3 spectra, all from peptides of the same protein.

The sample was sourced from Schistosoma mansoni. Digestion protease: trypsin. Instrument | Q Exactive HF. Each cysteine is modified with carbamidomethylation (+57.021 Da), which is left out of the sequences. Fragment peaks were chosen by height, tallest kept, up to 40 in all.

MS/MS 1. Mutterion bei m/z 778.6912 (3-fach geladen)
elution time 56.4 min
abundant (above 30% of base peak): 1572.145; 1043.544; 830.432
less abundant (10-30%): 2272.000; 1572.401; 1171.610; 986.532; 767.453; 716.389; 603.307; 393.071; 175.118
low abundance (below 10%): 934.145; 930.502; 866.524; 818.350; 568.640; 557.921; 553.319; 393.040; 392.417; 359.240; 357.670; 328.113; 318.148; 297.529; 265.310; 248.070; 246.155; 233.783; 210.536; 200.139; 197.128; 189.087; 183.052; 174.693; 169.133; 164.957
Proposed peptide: SCGGPVM(ox)IGCQQGGVNIEDIAR (99%)
Interpreted peaks: 169.133 int. PV-CO, 175.118 y1, 197.128 int. PV, 246.155 y2, 248.070 b2, 318.148 int. M(ox)IG, 359.240 y3, 603.307 y5, 716.389 y6, 818.350 b8, 830.432 y7, 986.532 y9, 1043.544 y10, 1171.610 y11

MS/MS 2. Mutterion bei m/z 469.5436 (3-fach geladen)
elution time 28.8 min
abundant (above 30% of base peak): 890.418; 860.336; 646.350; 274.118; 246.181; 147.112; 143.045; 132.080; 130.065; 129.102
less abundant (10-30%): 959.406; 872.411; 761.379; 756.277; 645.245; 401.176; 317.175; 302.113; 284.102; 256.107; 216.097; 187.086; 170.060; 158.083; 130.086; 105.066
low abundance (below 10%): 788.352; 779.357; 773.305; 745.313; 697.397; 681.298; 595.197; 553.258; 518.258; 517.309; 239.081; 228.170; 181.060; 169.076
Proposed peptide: DWSQEDERDVK (99%)
Interpreted peaks: 129.102 y1-H2O, 130.086 y1-NH3, 147.112 y1, 216.097 int. SQ, 228.170 y2-H2O, 246.181 y2, 274.118 a2, 284.102 b2-H2O, 302.113 b2, 401.176 int. DER, 517.309 y4, 553.258 y9²⁺, 646.350 y5, 761.379 y6, 872.411 y7-H2O, 890.418 y7

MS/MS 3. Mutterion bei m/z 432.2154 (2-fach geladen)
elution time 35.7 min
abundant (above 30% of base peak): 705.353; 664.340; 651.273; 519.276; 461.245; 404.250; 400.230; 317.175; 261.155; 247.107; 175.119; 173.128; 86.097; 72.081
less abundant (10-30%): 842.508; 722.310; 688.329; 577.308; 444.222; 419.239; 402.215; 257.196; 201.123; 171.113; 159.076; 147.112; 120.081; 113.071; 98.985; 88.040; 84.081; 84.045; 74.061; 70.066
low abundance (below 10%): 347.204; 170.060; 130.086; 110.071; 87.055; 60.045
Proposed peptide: GTWDSGLK (99%)
Interpreted peaks: 60.045 immonium S, 74.061 immonium T, 84.081 immonium K-NH3, 86.097 immonium L/I, 88.040 immonium D, 130.086 y1-NH3, 147.112 y1, 159.076 b2, 404.250 y4, 519.276 y5, 688.329 y6-NH3, 705.353 y6

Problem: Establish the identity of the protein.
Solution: Succinate--CoA ligase [ADP-forming] subunit beta, mitochondrial (A0A3Q0KS94).

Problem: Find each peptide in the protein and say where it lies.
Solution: GTWDSGLK (93-100), SCGGPVMIGCQQGGVNIEDIAR (160-181), DWSQEDERDVK (275-285).

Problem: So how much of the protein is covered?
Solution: Coverage = 41/445 residues = 9%.